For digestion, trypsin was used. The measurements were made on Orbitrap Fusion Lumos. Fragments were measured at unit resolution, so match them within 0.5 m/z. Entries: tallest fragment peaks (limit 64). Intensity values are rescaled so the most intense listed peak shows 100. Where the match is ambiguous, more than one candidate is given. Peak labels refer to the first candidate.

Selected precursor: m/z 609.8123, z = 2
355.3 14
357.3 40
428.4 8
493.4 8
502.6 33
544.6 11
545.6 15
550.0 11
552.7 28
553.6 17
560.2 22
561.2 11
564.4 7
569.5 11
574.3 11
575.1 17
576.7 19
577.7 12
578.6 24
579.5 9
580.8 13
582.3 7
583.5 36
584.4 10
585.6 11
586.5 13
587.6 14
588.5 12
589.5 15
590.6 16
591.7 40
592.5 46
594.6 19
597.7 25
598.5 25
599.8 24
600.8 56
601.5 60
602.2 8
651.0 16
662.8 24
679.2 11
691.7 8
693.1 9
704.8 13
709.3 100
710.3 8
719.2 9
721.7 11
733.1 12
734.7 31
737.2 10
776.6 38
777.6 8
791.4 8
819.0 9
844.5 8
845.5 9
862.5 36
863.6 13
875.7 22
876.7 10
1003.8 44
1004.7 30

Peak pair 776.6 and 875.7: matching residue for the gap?
The match is valine (V): gap 99.1, residue mass 99.1.

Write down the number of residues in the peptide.
The peptide is 11 residues long.

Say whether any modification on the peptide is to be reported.
Yes; oxidation on M6.

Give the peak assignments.
357.3 [y3+ +PLK] | 428.4 [y4+ +A] | 776.6 [y7+ +NM(+15.99)S] | 875.7 [y8+ +V] | 1003.8 [y9+ +Q] | 502.6 [y9++] | 791.4 [b7+] | 862.5 [b8+ +A] | 493.4 [y9-H2O++] | 844.5 [b8-H2O+] | 845.5 [b8-NH3+] | 600.8 [p-H2O++] | 777.6 [y7+ isotope] | 863.6 [b8+ isotope] | 876.7 [y8+ isotope] | 1004.7 [y9+ isotope]

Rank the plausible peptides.
SQQVNM(+15.99)SAPLK
Conf.: confident, 99%
Next best: none found

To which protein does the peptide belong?
glycine--tRNA ligase (SELMODRAFT_268427, D8SD08), residues 316 to 326; number of other genes with the same peptide: 1.

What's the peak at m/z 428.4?
m/z 428.4 is y4+: the last 4 residues (APLK), charge 1+.